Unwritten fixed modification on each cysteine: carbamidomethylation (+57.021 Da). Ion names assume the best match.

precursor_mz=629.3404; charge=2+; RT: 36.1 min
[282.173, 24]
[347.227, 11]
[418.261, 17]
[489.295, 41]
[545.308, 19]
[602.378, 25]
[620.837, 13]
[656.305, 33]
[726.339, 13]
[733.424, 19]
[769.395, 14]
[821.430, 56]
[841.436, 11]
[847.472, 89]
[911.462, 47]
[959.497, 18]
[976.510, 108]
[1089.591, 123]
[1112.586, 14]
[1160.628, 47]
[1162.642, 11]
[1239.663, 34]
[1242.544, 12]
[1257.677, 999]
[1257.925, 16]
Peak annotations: 347.23 (y3 +LSK), 418.26 (y4 +A), 489.30 (y5 +A), 602.38 (y6 +I), 733.42 (y7 +M), 847.47 (y8 +N), 976.51 (y9 +E), 1089.59 (y10 +I), 1160.63 (y11 +A), 656.31 (b6), 769.40 (b7 +I), 911.46 (b9 +AA), 620.84 (precursor-NH3++), 1257.68 (precursor)
Candidates:
1) PAIENMIAALSK 0.99
Modifications: none
Calculated mass: 1256.6799 Da
Error: -10.8 ppm
Share of listed intensity explained: 87%
Backbone bonds with an ion: 9 of 11
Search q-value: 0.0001
Species: Periconia digitata
Neutral mass: 1256.666 Da
Cleavage: one end was not made by the enzyme

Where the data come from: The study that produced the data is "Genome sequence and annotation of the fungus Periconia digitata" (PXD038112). The specimen is from Periconia digitata. Sample details: strain: Y3 (CNCM I-4278); material: mycelium. Proteins were cut into peptides with trypsin. The instrument in this experiment was timsTOF Pro.